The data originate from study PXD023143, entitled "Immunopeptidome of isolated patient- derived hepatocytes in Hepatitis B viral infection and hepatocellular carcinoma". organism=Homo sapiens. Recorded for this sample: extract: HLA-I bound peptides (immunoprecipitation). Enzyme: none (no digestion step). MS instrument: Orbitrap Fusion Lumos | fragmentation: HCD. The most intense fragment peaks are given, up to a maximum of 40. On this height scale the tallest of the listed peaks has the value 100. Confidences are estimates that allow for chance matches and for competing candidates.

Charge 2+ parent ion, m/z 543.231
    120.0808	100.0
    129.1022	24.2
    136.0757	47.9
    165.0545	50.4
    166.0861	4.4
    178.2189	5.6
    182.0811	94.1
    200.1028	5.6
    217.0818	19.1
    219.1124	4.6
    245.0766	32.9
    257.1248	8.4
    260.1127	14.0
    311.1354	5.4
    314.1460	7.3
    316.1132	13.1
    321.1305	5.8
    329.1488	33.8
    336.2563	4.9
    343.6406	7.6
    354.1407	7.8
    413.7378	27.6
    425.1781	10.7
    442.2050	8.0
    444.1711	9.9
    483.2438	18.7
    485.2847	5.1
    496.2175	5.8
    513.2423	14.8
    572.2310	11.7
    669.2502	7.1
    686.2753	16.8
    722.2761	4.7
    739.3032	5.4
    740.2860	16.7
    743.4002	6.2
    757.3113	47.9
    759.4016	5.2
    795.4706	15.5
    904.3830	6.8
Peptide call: DEAQQNAFY - secure
Explained intensity: 68%
Cleavages seen: 7 of 8
From protein: Immunoglobulin G-binding protein A (spa, P38507)
Position in protein: 40-48
Species: Staphylococcus aureus
Residues the ladder does not order: D1-E2
Ion assignments: [(120.0808, "imm(F)"), (136.0757, "imm(Y)"), (182.0811, "y1"), (200.1028, "int(AQ)"), (217.0818, "a2"), (219.1124, "int(AF)"), (245.0766, "b2"), (257.1248, "int(QQ)"), (314.1460, "int(QNA)"), (316.1132, "b3"), (329.1488, "y2"), (442.2050, "int(AQQN)"), (444.1711, "b4"), (496.2175, "y4-H2O"), (572.2310, "b5"), (669.2502, "b6-NH3"), (686.2753, "b6"), (739.3032, "b7-H2O"), (740.2860, "b7-NH3"), (757.3113, "b7"), (904.3830, "b8")]